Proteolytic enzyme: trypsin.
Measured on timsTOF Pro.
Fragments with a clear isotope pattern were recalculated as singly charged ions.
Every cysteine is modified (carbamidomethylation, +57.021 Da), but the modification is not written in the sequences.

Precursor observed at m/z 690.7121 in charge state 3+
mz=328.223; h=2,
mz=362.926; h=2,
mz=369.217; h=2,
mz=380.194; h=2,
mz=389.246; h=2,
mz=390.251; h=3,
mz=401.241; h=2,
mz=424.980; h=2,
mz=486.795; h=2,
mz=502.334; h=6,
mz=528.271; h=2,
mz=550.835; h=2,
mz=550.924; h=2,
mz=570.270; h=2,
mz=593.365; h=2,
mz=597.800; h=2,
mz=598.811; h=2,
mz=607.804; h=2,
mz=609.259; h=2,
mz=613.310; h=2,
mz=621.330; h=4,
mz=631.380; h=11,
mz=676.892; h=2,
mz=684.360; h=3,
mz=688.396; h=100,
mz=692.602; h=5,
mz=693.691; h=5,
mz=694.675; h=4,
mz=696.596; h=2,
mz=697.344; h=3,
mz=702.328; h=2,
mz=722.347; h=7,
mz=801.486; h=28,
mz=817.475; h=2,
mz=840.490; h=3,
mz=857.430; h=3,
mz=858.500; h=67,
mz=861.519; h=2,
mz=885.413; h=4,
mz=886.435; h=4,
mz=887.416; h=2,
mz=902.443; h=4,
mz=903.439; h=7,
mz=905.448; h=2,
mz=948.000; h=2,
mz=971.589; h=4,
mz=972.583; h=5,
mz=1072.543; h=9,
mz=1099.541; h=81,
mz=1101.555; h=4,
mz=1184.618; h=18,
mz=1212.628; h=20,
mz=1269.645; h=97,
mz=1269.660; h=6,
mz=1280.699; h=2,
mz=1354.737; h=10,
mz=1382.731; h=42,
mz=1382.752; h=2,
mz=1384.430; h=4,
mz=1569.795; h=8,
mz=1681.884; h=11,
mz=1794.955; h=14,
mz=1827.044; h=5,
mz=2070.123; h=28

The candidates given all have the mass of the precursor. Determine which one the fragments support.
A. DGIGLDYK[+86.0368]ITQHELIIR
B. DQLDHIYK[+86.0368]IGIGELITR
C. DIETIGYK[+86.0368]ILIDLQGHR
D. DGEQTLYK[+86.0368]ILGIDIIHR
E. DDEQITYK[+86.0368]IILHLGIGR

B
b and y ions matched to peaks: 0 for A, 19 for B, 0 for C, 0 for D and 0 for E.

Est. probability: 90%
Peak assignments: 328.223 int. K[+86.0368]I; 389.246 y3; 401.241 y7^2; 502.334 y4; 593.365 y10^2; 597.800 b9-H2O^2; 609.259 b5; 631.380 y5; 688.396 y6; 722.347 b6; 801.486 y7; 840.490 y8-H2O; 858.500 y8; 885.413 b7; 971.589 y9; 1099.541 b8; 1212.628 b9; 1269.645 b10; 1354.737 a11; 1382.731 b11; 1681.884 b14; 1794.955 b15; 1827.044 y15; 2070.123 prec